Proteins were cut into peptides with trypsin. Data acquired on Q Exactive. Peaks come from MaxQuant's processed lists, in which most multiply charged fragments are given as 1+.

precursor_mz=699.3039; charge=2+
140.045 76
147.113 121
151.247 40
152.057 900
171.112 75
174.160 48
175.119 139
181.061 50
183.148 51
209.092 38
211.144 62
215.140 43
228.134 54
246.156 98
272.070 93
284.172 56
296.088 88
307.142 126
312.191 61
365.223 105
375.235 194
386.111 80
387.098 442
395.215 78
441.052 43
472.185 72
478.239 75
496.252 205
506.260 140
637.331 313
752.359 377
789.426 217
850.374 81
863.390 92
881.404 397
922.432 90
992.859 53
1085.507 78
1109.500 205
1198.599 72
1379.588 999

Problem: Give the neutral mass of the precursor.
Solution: Multiplying (m/z − 1.00728) by 2 gives a neutral mass of 1396.593 Da.

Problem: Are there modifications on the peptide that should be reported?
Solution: Yes, it carries carbamidomethylation on C2.

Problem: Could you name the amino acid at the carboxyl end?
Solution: That is arginine (R).

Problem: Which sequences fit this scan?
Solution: QC[Carbamidomethyl]DLEDFDSIR
Reliability: firm, 99%

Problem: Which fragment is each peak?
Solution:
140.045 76 n/a
147.113 121 n/a
151.247 40 n/a
152.057 900 n/a
171.112 75 n/a
174.160 48 n/a
175.119 139 y1
181.061 50 n/a
183.148 51 n/a
209.092 38 n/a
211.144 62 n/a
215.140 43 n/a
228.134 54 n/a
246.156 98 n/a
272.070 93 b2-NH3
284.172 56 n/a
296.088 88 n/a
307.142 126 n/a
312.191 61 n/a
365.223 105 n/a
375.235 194 y3
386.111 80 b3-H2O
387.098 442 b3-NH3
395.215 78 n/a
441.052 43 n/a
472.185 72 n/a
478.239 75 n/a
496.252 205 n/a
506.260 140 n/a
637.331 313 y5
752.359 377 y6
789.426 217 n/a
850.374 81 n/a
863.390 92 y7-H2O
881.404 397 y7
922.432 90 n/a
992.859 53 n/a
1085.507 78 n/a
1109.500 205 n/a
1198.599 72 n/a
1379.588 999 n/a

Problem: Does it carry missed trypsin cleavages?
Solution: None present.

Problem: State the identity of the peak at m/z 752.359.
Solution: The ion observed at m/z 752.359 is y6. It represents the last 6 residues (DFDSIR), charge 1+.

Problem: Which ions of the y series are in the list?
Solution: y1, y3, y5, y6 and y7.

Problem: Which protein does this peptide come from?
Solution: Retinol dehydrogenase 13 (dhs-24, Q9U1Y6), residues 105 to 115.